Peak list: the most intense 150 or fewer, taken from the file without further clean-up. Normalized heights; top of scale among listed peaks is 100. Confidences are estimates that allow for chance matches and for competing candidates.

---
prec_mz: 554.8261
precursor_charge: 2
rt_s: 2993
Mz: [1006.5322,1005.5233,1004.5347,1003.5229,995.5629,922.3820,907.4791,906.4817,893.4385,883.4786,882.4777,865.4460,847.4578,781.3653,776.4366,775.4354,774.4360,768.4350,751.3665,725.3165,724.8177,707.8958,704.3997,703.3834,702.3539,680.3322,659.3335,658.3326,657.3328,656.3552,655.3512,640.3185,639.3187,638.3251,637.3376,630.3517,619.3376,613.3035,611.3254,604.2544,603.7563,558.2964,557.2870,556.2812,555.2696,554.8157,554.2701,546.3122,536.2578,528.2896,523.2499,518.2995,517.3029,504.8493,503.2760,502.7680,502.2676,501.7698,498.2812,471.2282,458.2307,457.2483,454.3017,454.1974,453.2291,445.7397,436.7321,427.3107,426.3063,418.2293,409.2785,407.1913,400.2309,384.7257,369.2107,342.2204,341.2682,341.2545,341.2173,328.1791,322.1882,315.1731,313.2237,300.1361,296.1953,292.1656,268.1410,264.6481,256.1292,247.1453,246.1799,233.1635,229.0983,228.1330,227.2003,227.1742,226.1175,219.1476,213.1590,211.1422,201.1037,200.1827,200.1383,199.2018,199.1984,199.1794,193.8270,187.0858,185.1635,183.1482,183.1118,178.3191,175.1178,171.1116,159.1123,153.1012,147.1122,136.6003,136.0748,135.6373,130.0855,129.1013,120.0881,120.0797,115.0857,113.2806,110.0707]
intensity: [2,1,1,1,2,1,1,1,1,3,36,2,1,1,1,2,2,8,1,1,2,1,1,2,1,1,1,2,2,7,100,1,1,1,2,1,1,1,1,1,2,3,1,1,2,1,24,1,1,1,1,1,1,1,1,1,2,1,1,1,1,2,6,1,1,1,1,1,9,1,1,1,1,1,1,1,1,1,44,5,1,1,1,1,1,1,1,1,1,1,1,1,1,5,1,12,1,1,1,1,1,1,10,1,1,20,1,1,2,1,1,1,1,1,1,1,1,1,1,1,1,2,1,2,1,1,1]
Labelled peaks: 175.1178 [y(1) +R], 400.2309 [y(3) +PQ], 457.2483 [y(4) +G], 558.2964 [y(5) +T], 655.3512 [y(6) +P], 328.1791 [y(6)^2], 768.4350 [y(7) +I], 384.7257 [y(7)^2], 882.4777 [y(8) +N], 995.5629 [y(9) +I], 498.2812 [y(9)^2], 227.1742 [b(2) +LI], 341.2173 [b(3) +N], 454.3017 [b(4) +I], 637.3376 [y(6)-H2O], 638.3251 [y(6)-NH3], 865.4460 [y(8)-NH3], 199.1794 [a(2)], 313.2237 [a(3)], 426.3063 [a(4)], 546.3122 [prec-NH3^2], 183.1482 [IP-CO internal], 200.1383 [IN-CO internal], 211.1422 [IP internal], 226.1175 [PQ internal], 228.1330 [IN internal], 256.1292 [PTG internal], 369.2107 [IPTG internal], 342.2204 [b(3) 13C], 427.3107 [a(4) 13C], 656.3552 [y(6) 13C], 883.4786 [y(8) 13C]
ID: LINIPTGPQR 99%
Mods: none | Calculated mass: 1107.6400 Da | Explained intensity: 73% | Backbone bonds with an ion: 8 of 9 | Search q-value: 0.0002

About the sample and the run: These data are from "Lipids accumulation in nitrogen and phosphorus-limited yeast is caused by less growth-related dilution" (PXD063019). Species in the dataset: Yarrowia lipolytica and Rhodotorula toruloides. Conditions of this sample: strain: IFO0880; material: cells; method: label-free data-dependent acquisition, Orbitrap Fusion Lumos. enzyme=trypsin. Fragmentation method: HCD.